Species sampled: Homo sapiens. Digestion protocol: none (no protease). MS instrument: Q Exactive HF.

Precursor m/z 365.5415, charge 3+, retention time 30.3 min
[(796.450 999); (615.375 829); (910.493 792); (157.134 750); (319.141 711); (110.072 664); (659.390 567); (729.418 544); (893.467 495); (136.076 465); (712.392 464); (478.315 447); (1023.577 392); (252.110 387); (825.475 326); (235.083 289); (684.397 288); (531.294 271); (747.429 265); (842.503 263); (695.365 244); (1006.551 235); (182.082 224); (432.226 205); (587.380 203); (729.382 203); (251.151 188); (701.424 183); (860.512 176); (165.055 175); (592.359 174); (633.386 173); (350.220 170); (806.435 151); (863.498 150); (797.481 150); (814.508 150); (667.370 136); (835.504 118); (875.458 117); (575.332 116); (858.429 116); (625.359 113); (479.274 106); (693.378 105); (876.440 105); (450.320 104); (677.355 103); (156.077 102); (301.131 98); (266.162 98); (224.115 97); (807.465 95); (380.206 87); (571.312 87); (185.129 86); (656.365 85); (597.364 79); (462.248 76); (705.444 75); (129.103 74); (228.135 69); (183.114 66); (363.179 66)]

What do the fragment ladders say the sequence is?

Since the precursor at m/z 365.5415 has charge 3+, its neutral mass is 1093.603 Da.

Here is the y series, read from the C-terminus and starting from water plus a proton (19.018):
y1 182.082: +163.064 = Y
y2 319.141: +137.059 = H
y3 432.226: +113.085 = L/I
y4 531.294: +99.068 = V
y5 659.390: +128.096 = K
y6 796.450: +137.060 = H
y7 910.493: +114.043 = N
y8 1023.577: +113.084 = L/I
Gap between the last y ion and the whole peptide (MH+): 71.03 = A

Answer: the peptide is ALNHKVLHY, with calculated mass 1093.603 Da. The ladders do not distinguish L from I.

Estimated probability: 0.99
Fragment annotation: 110.072 [imm. H]; 136.076 [imm. Y]; 157.134 [a2]; 182.082 [y1]; 185.129 [b2]; 224.115 [internal NH-28]; 228.135 [internal LN]; 251.151 [internal LH]; 252.110 [internal NH]; 266.162 [internal HK]; 301.131 [y2-18]; 319.141 [y2]; 350.220 [internal VLH]; 380.206 [internal NHK]; 432.226 [y3]; 478.315 [internal HKVL]; 479.274 [internal NHKV]; 531.294 [y4]; 659.390 [y5]; 796.450 [y6]; 893.467 [y7-17]; 910.493 [y7]; 1006.551 [y8-17]; 1023.577 [y8]